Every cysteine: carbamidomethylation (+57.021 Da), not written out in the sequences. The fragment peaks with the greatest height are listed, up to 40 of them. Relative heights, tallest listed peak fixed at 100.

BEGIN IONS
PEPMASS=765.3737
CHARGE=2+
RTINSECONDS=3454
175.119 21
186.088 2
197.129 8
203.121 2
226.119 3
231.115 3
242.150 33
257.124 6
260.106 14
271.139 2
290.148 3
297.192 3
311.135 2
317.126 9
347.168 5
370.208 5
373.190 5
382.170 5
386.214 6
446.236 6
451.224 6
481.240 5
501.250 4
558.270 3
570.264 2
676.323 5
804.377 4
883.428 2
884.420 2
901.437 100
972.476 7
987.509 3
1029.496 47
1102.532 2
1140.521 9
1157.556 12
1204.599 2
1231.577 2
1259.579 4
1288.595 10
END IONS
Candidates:
1) AAVMQGAPGATEVGDR	99%
Calculated mass: 1528.7304 Da; Precursor error: +1.6 ppm; Matched intensity: 85%; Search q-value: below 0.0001; Organism: Ruegeria pomeroyi; Observed mass: 1528.733 Da; Order not fixed by the main ion series: A1-V3, G9-A10, T11-E12
Fragment annotation:
m/z 901.44: y9
m/z 1029.50: y11
m/z 242.15: b3
m/z 175.12: y1
m/z 260.11: internal MQ
m/z 1157.56: y12
m/z 1288.60: y13
m/z 317.13: internal MQG
m/z 1140.52: y12-17
m/z 972.48: y10
m/z 446.24: y4
m/z 257.12: internal QGA
m/z 451.22: y9^2+
m/z 373.19: b4
m/z 676.32: y6
m/z 347.17: y3
m/z 501.25: b5
m/z 804.38: y8
m/z 290.15: y2
m/z 558.27: b6
m/z 231.12: internal VM
m/z 226.12: internal GAP
m/z 186.09: internal QG
m/z 883.43: y9-18
m/z 203.12: internal VM-28

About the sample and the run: The study's record names Alteromonas macleodii and Ruegeria pomeroyi DSS-3. Conditions of this sample: strain: DSS-3; material: cells; medium: acetate. Peptides were produced with trypsin as the protease. Run on Orbitrap Fusion.